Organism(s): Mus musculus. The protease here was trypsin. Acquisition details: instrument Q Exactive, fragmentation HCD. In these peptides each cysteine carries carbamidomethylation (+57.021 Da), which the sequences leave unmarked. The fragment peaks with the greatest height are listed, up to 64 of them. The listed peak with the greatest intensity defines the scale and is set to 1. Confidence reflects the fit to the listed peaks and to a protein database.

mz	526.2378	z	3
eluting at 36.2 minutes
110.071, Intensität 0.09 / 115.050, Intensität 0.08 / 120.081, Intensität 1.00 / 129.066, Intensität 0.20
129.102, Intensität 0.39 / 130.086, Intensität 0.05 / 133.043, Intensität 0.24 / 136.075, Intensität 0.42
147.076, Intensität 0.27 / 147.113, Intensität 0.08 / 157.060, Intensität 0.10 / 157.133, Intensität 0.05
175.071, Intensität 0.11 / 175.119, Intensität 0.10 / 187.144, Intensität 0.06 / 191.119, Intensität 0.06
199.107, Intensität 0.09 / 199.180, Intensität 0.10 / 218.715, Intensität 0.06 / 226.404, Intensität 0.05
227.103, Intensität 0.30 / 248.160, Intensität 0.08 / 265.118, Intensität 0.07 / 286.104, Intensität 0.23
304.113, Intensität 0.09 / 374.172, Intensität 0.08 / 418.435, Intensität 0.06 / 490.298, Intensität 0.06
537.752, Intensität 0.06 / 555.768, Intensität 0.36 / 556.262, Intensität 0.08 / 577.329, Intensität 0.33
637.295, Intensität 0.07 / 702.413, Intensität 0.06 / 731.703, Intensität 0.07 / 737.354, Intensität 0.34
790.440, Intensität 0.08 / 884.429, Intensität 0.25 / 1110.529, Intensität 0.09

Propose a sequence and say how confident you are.
SSEYPEFCSK(+114.04)TK
P(correct): 0.99

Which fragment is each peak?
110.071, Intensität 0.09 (?) / 115.050, Intensität 0.08 (?) / 120.081, Intensität 1.00 (imm. F) / 129.066, Intensität 0.20 (?)
129.102, Intensität 0.39 (y(1)-H2O) / 130.086, Intensität 0.05 (y(1)-NH3) / 133.043, Intensität 0.24 (imm. C(cam)) / 136.075, Intensität 0.42 (imm. Y)
147.076, Intensität 0.27 (a(2)) / 147.113, Intensität 0.08 (y(1)) / 157.060, Intensität 0.10 (b(2)-H2O) / 157.133, Intensität 0.05 (?)
175.071, Intensität 0.11 (b(2)) / 175.119, Intensität 0.10 (?) / 187.144, Intensität 0.06 (?) / 191.119, Intensität 0.06 (?)
199.107, Intensität 0.09 (internal PE-CO) / 199.180, Intensität 0.10 (?) / 218.715, Intensität 0.06 (?) / 226.404, Intensität 0.05 (?)
227.103, Intensität 0.30 (internal PE) / 248.160, Intensität 0.08 (y(2)) / 265.118, Intensität 0.07 (?) / 286.104, Intensität 0.23 (b(3)-H2O)
304.113, Intensität 0.09 (b(3)) / 374.172, Intensität 0.08 (internal PEF) / 418.435, Intensität 0.06 (?) / 490.298, Intensität 0.06 (y(3))
537.752, Intensität 0.06 (?) / 555.768, Intensität 0.36 (y(8)++) / 556.262, Intensität 0.08 (?) / 577.329, Intensität 0.33 (y(4))
637.295, Intensität 0.07 (y(9)++) / 702.413, Intensität 0.06 (?) / 731.703, Intensität 0.07 (?) / 737.354, Intensität 0.34 (y(5))
790.440, Intensität 0.08 (?) / 884.429, Intensität 0.25 (y(6)) / 1110.529, Intensität 0.09 (y(8))

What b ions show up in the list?
b2 and b3.

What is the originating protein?
Dual specificity protein phosphatase 4 (Dusp4, Q8BFV3), residues 155 to 166.

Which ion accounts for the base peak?
The identity of the m/z 120.081 peak is imm. F: the immonium ion of phenylalanine.